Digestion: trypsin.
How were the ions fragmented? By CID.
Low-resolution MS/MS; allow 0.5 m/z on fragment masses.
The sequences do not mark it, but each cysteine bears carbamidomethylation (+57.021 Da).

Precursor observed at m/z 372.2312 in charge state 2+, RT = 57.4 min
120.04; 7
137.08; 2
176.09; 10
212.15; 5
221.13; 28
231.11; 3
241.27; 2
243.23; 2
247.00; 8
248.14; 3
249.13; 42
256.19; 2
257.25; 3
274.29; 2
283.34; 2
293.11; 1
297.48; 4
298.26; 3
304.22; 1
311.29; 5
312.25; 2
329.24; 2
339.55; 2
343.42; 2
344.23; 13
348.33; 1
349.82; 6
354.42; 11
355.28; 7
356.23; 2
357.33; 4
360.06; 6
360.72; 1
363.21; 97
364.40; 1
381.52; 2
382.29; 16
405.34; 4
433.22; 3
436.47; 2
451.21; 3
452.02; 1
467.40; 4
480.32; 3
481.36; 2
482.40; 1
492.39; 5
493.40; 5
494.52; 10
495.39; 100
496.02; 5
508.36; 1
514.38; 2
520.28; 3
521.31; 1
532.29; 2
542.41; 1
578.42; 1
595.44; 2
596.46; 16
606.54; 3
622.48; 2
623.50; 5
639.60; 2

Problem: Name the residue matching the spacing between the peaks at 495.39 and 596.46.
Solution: Measured gap 101.07 versus residue mass 101.05: a match to threonine (T).

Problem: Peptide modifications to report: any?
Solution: Yes, the peptide carries a heavy SILAC label on K7.

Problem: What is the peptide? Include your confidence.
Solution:
#1 FTIAVGK(+8.01) (confidence 0.99)

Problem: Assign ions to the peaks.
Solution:
212.15 → y(2)
221.13 → a(2)
231.11 → b(2)-H2O
249.13 → b(2)
311.29 → y(3)
344.23 → b(3)-H2O
363.21 → precursor-H2O²⁺
382.29 → y(4)
433.22 → b(4)
495.39 → y(5)
514.38 → b(5)-H2O
532.29 → b(5)
596.46 → y(6)

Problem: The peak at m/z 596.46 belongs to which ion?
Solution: The ion y(6) accounts for m/z 596.46: the last 6 residues (TIAVGK), charge 1+.